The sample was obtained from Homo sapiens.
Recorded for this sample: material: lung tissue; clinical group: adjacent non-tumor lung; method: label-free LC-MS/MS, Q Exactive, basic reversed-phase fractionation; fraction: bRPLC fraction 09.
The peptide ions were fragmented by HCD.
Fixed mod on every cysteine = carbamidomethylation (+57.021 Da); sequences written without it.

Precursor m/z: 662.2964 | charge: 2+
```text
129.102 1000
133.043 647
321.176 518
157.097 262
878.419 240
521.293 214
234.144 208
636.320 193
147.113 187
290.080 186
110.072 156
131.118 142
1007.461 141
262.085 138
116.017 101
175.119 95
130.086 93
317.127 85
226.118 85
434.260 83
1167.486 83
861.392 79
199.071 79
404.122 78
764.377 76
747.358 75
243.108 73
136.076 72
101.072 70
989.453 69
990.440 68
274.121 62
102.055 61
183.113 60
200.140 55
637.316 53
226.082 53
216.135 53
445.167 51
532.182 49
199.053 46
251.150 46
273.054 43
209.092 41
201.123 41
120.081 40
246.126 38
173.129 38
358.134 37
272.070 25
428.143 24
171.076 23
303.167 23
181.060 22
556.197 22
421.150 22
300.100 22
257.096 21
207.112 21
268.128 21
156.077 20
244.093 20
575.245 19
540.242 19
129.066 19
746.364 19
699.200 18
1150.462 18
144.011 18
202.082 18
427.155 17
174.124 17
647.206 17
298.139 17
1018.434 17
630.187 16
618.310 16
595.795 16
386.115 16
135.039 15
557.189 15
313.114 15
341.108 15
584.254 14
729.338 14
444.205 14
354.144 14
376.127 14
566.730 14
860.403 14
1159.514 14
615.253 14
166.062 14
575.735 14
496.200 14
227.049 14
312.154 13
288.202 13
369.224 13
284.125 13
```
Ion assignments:
129.102	a1
133.043	immonium C(cam)
321.176	y3
157.097	b1
878.419	y8
521.293	y5
234.144	y2
636.320	y6
147.113	y1
290.080	internal CE
1007.461	y9
262.085	internal CE-28
130.086	y1-17
317.127	b2
434.260	y4
1167.486	y10
861.392	y8-17
404.122	internal CEN
764.377	y7
747.358	y7-17
243.108	internal NQ
101.072	immonium Q
989.453	y9-18
990.440	y9-17
102.055	immonium E
183.113	internal SI-18
226.082	internal EN-18
216.135	y2-18
445.167	internal NQDS
532.182	internal CENQ
201.123	internal SI
173.129	internal SI-28
358.134	internal NQD
272.070	internal CE-18
303.167	y3-18
244.093	internal EN
575.245	y10-18(2+)
746.364	y7-18
1150.462	y10-17
618.310	y6-18
386.115	internal CEN-18
584.254	y10(2+)
444.205	internal QDSI
860.403	y8-18
575.735	y10-17(2+)
Proposed peptide: [+43.0058]-ICENQDSISSK (0.99)
Modified residues: carbamylation on the N-terminus; Precursor mass error: +0.8 ppm; Source protein: Albumin (ALB, P02768); Location: 288-298; Observed mass: 1322.578 Da